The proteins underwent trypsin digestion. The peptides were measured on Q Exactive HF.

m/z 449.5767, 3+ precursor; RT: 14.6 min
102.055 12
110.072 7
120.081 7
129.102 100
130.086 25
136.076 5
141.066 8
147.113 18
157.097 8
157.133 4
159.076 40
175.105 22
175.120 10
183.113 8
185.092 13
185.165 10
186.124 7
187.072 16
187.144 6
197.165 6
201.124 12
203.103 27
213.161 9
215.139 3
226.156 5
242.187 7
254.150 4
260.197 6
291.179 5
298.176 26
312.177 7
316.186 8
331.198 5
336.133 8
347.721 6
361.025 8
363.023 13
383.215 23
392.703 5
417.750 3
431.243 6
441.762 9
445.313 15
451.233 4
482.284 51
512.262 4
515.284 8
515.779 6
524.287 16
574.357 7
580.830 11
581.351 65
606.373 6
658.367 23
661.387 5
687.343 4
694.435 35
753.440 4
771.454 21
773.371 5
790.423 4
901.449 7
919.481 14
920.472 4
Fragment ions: {"y1+": 147.113, "y2+": 260.197, "y4+": 445.313, "y5+": 574.357, "y6+": 661.387, "y6++": 331.198, "y8+": 919.481, "y9++": 524.287, "y10++": 580.830, "b2+": 187.072, "b7+": 773.371, "y1-H2O+": 129.102, "y1-NH3+": 130.086, "y2-H2O+": 242.187, "y8-H2O++": 451.233, "y9-H2O++": 515.284, "y9-NH3++": 515.779, "a2+": 159.076, "imm E": 102.055}
Proposed sequence: N[Deamidated]AIKEESEGKLK
How sure: 0.98
Modified residues: deamidation on N1; Chemical formula: C57H99N15O22; Monoisotopic mass: 1345.7089 Da; Mass error: -0.5 ppm; Intensity explained: 37%; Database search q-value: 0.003; Neutral mass: 1345.708 Da